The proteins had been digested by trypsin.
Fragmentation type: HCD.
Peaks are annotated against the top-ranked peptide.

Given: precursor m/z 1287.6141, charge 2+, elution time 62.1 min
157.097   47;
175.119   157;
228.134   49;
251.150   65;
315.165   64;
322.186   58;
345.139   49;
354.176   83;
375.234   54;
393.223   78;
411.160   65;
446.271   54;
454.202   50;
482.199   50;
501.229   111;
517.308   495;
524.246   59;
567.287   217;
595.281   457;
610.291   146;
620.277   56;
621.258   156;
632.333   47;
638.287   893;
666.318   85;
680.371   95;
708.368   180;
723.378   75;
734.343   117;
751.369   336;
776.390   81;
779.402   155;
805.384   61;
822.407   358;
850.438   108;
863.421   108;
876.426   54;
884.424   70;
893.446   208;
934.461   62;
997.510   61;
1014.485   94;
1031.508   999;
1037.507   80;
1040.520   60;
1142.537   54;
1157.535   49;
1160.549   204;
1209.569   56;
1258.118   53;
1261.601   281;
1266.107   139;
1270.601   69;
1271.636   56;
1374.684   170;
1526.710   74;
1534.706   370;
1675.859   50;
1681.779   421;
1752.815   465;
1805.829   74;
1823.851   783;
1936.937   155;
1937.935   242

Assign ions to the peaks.
175.12	y1
375.23	y3
446.27	y4
517.31	y5
632.33	y6
776.39	y8
863.42	y9
934.46	y10
1031.51	y11
1160.55	y12
1261.60	y13
1374.68	y14
1534.71	y15
1681.78	y16
1752.82	y17
1823.85	y18
1936.94	y19
1037.51	y20^2
1209.57	y24^2
157.10	b1
228.13	b2
315.17	b3
501.23	b5
638.29	b6
751.37	b7
822.41	b8
893.45	b9
1040.52	b10
1014.49	y11-NH3
1142.54	y12-H2O
1805.83	y18-H2O
354.18	b4-H2O
620.28	b6-H2O
610.29	a6
723.38	a7
251.15	int HI
322.19	int HIA
345.14	int ASGE
393.22	int HIAA
411.16	int SGEH
1937.94	y19 iso1

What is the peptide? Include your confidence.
{"(carb)-LASGEHIAAFC(cam)LTEPASGSDAASIR": "near certain"}

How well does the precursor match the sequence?
We calculate m/z 1287.6163, so the error is -1.7 ppm.

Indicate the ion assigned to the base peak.
The peak at m/z 1031.508 is assigned to y11, which represents the last 11 residues (PASGSDAASIR), charge 1+.

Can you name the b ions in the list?
b1, b2, b3, b5, b6, b7, b8, b9 and b10.

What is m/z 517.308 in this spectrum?
m/z 517.308 is y5: the last 5 residues (AASIR), charge 1+.